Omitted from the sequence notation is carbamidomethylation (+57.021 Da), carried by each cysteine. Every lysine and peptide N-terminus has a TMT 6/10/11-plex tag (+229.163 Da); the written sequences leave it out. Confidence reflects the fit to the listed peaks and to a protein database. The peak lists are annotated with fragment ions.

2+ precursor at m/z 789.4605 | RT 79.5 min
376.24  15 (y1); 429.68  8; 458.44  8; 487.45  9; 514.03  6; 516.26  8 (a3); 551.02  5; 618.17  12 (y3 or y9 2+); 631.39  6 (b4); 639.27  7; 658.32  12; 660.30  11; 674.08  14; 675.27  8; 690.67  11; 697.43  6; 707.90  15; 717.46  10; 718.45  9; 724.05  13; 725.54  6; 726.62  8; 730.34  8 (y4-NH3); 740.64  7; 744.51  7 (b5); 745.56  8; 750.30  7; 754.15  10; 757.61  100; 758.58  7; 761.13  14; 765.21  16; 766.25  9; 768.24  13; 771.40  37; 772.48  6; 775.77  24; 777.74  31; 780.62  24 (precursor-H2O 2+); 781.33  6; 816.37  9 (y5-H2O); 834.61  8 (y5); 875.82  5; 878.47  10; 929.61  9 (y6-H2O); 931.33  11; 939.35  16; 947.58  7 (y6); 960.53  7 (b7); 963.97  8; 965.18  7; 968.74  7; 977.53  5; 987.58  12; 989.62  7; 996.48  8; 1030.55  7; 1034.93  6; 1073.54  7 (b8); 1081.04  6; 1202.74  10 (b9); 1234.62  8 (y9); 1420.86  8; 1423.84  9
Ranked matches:
* NSLSLSEIEK (prob. 0.99)
Modifications: only the fixed ones | Formula: C63[13C]8H122N14[15N]2O23 | Precursor error: -0.8 ppm | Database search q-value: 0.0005 | From protein: ADP-ribosylation factor-like protein 4A (ARL4A, P40617) | Neutral mass: 1576.906 Da | Order not shown by the fragments: S2-S4, S6-E7

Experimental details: The sample originates from Homo sapiens. Sample details: fraction: 2. Protease for the digest: trypsin. Acquired on Orbitrap Fusion Lumos with CID. MS2 resolution: low (0.5 m/z tolerance).